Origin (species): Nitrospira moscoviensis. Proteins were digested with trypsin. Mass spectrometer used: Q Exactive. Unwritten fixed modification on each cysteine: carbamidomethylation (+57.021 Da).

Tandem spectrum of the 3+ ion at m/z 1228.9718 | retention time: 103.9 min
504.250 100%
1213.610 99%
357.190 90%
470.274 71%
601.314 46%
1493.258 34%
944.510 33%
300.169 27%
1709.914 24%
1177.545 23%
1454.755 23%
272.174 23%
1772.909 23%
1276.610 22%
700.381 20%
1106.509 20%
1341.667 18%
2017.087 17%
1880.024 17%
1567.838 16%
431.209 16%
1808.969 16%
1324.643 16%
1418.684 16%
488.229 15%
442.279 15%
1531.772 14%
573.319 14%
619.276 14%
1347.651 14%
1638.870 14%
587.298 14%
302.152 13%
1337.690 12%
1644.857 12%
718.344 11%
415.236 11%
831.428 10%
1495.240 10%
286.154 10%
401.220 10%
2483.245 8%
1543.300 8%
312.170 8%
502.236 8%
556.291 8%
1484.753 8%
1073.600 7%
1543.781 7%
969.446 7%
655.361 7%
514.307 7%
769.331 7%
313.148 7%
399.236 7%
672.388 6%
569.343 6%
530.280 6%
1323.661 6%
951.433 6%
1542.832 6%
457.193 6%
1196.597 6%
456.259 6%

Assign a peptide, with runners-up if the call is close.
1. AVWIMVPSGAPTEETVHAVAALLQPGDIIVDGGNTR (prob. 99%)

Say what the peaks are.
internal-WI-CO = 272.174; internal-VW = 286.154; internal-WI = 300.169; internal-PSGA = 313.148; b3+ = 357.190; internal-VWI = 399.236; internal-WIM = 431.209; a4+ = 442.279; internal-PTEE = 457.193; b4+ = 470.274; y5+ = 504.250; internal-VWIM = 530.280; a5+ = 573.319; b5+ = 601.314; y6+ = 619.276; a6+ = 672.388; b6+ = 700.381; y7+ = 718.344; y8+ = 831.428; y9+ = 944.510; y12+ = 1213.610; y13-H2O+ = 1323.661; y13-NH3+ = 1324.643; y13+ = 1341.667; y14+ = 1454.755; y30-NH3++ = 1484.753; y30++ = 1493.258; y15+ = 1567.838; y16+ = 1638.870; y17+ = 1709.914; y18+ = 1808.969; y19+ = 1880.024; y20+ = 2017.087

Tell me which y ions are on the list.
y5, y6, y7, y8, y9, y12, y13, y14, y15, y16, y17, y18, y19, y20 and y30.

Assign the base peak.
m/z 504.250 is labelled y5+, which refers to the last 5 residues (GGNTR), charge 1+.